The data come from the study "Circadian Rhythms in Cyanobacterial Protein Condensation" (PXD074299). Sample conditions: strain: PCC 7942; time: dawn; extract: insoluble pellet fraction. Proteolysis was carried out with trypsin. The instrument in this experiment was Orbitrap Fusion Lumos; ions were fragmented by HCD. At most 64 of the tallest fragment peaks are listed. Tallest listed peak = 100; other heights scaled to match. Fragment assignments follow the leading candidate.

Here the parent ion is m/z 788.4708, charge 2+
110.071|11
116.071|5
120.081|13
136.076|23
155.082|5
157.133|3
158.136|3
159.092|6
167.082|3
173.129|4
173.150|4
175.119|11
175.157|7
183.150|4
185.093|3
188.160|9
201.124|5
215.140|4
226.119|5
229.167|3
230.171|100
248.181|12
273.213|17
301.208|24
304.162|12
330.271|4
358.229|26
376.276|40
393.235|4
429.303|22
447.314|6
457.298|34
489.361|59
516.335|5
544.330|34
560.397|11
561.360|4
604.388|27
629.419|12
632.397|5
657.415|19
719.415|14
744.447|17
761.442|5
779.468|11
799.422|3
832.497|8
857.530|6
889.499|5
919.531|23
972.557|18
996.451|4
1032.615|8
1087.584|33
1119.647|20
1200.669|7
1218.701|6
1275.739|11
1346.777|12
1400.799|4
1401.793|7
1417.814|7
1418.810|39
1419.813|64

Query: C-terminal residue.
K, lysine.

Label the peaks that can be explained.
| m/z | ion |
|---|---|
| 376.276 | y1 +K[TMT6plex] |
| 489.361 | y2 +L |
| 604.388 | y3 +D |
| 719.415 | y4 +D |
| 832.497 | y5 +I |
| 919.531 | y6 +S |
| 1032.615 | y7 +I |
| 1119.647 | y8 +S |
| 1275.739 | y10 +GV |
| 301.208 | b1 +[TMT6plex]-A |
| 358.229 | b2 +G |
| 457.298 | b3 +V |
| 544.330 | b4 +S |
| 657.415 | b5 +I |
| 744.447 | b6 +S |
| 857.530 | b7 +I |
| 972.557 | b8 +D |
| 1087.584 | b9 +D |
| 1200.669 | b10 +L |
| 273.213 | a1 |
| 429.303 | a3 |
| 516.335 | a4 |
| 629.419 | a5 |
| 779.468 | parent-H2O++ |
| 173.129 | int SI-CO |
| 201.124 | int SI |
| 230.171 | tag ion |

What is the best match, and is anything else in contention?
[TMT6plex]-AGVSISIDDLK[TMT6plex]
Match probability: 99%

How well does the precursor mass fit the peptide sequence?
Taking 788.4715 as the calculated m/z, the error equals -0.9 ppm.

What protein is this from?
DNA-directed RNA polymerase subunit beta' (rpoC2, Q31N15), residues 54 to 64 (not unique: other genes encoding it, 1).

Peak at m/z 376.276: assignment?
m/z 376.276 = y1; the last residue (K), charge 1+.